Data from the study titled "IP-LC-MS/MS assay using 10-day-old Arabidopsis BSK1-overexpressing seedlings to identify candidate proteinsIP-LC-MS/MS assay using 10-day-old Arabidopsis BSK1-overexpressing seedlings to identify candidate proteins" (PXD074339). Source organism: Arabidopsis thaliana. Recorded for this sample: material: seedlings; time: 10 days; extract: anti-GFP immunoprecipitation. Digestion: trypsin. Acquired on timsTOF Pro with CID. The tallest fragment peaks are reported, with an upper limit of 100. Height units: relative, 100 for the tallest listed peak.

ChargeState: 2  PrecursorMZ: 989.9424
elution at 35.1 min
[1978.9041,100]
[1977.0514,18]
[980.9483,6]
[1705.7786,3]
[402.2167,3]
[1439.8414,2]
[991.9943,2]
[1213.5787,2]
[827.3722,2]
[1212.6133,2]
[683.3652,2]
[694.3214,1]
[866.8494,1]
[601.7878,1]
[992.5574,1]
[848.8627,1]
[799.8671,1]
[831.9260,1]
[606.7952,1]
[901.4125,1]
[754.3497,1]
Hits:
  C(+57.02)LKEYGGDVGFSYC(+57.02)APR - tentative, 60%
Neutral mass: 1977.870 Da
Fragment assignments: b_3 (402.22); b_5 (694.32); y_16-NH3^2 (901.41); p-H2O^2 (980.95); y_15 (1705.78)